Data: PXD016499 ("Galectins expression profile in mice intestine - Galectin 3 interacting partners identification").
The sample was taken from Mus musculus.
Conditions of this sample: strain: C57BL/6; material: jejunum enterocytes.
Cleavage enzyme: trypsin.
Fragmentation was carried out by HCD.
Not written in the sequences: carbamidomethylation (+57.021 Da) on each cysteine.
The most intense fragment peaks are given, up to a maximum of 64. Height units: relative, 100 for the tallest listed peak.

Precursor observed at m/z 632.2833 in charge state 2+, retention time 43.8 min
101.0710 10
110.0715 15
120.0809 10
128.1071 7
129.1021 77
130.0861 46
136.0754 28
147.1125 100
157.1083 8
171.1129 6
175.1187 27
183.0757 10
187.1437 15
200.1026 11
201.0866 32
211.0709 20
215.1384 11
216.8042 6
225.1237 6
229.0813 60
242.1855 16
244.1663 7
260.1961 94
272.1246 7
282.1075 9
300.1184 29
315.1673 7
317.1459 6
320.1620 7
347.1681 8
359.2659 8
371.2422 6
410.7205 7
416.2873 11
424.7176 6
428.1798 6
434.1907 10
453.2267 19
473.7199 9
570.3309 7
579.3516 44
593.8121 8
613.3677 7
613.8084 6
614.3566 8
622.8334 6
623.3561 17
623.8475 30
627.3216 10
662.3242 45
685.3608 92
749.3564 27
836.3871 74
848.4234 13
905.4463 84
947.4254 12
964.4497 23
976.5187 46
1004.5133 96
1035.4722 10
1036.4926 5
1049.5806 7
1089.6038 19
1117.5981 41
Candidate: (ac)-DAAQSSPAFGDR, 50%; anything else, 50%
Observed mass: 1262.552 Da
Fragment matches:
175.1187,y1+
347.1681,y3+
662.3242,y6+
749.3564,y7+
836.3871,y8+
964.4497,y9+
229.0813,b2+
300.1184,b3+
428.1798,b4+
157.1083,y1-H2O+
947.4254,y9-NH3+
473.7199,y9-H2O++
211.0709,b2-H2O+
282.1075,b3-H2O+
201.0866,a2+
272.1246,a3+
101.0710,immonium Q
120.0809,immonium F